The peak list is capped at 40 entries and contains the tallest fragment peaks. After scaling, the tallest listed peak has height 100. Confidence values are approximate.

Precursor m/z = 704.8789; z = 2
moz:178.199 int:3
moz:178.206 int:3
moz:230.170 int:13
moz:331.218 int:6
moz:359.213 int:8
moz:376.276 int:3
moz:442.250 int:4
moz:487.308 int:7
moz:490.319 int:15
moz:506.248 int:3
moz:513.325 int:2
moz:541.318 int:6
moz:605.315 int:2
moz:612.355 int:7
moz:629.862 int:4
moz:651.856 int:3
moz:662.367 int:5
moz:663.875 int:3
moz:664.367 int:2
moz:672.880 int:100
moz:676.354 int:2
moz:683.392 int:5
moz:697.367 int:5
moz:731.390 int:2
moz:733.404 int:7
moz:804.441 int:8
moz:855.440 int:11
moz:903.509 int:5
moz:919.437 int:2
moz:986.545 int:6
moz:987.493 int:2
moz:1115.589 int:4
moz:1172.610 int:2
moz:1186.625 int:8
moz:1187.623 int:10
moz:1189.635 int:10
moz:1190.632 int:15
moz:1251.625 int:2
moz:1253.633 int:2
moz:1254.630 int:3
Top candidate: (+229.16)-EM(+15.99)VAAGDNK(+229.16)
Probability correct: 0.99
Other contenders: none close
Theoretical neutral mass: 1407.7434 Da
Mass error: -0.1 ppm
Protein: Glutaminase kidney isoform, mitochondrial (Gls, D3Z7P3)
Residues: 127-135
Precursor neutral mass: 1407.743 Da
Ions assigned:
  376.276 y(1)
  490.319 y(2)
  662.367 y(4)
  733.404 y(5)
  804.441 y(6)
  903.509 y(7)
  359.213 b(1)
  506.248 b(2)
  605.315 b(3)
  676.354 b(4)
  919.437 b(7)
  986.545 y(8)-CH4SO
  442.250 b(2)-CH4SO
  541.318 b(3)-CH4SO
  612.355 b(4)-CH4SO
  683.392 b(5)-CH4SO
  855.440 b(7)-CH4SO
  331.218 a(1)
  672.880 parent-CH4SO 2+
  230.170 whole tag

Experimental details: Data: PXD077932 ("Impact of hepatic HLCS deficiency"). This sample is of Mus musculus origin. Sample conditions: run type: fraction series; material: liver; genotype: Hlcs floxed; time: 24 h fasted; tmt mix: eGFP-injected control and iCre-injected Hlcs liver knockout; fraction: 23. Proteins were digested with trypsin. Instrument: Orbitrap Fusion Lumos; fragmentation: HCD.